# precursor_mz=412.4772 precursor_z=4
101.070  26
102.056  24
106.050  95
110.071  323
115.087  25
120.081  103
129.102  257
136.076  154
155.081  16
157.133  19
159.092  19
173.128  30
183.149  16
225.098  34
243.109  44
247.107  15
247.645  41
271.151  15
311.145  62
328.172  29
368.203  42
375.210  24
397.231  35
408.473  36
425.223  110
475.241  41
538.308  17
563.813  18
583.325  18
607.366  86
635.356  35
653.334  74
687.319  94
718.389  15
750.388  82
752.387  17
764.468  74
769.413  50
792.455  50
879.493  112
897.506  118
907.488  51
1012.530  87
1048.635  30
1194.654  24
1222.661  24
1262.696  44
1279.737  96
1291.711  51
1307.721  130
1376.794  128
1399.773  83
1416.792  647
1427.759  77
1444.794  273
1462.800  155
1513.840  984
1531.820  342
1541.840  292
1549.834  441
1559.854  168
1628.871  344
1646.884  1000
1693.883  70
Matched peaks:
106.050: y1 +S
243.109: y2 +H
583.325: y5 +RAL
769.413: y6 +W
897.506: y7 +K
1012.530: y8 +D
1222.661: y10 +PL
718.389: y12²⁺ +RG
1549.834: y13 +N
368.203: b3 +PNR
425.223: b4 +G
635.356: b6 +PL
750.388: b7 +D
1291.711: b11
1541.840: b13 +LH
225.098: y2-H2O
752.387: y6-NH3
879.493: y7-H2O
1531.820: y13-H2O
397.231: a4
607.366: a6
1513.840: a13
1646.884: parent
328.172: NRG internal
110.071: immonium H
159.092: immonium W
Proposed sequence: PNRGPLDKWRALHS [99%]
Modifications: none; Explained intensity: 56%; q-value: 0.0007; Observed mass: 1645.880 Da; Stretches of unproven order: P5-L6, R10-A11

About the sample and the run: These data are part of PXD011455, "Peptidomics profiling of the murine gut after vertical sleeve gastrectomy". Sampled organism(s): Mus musculus. The sample: extract: 80% acetonitrile supernatant, HLB solid phase extraction, reduced and alkylated peptides. These are peptides measured without any protease digest. Recorded on Q Exactive.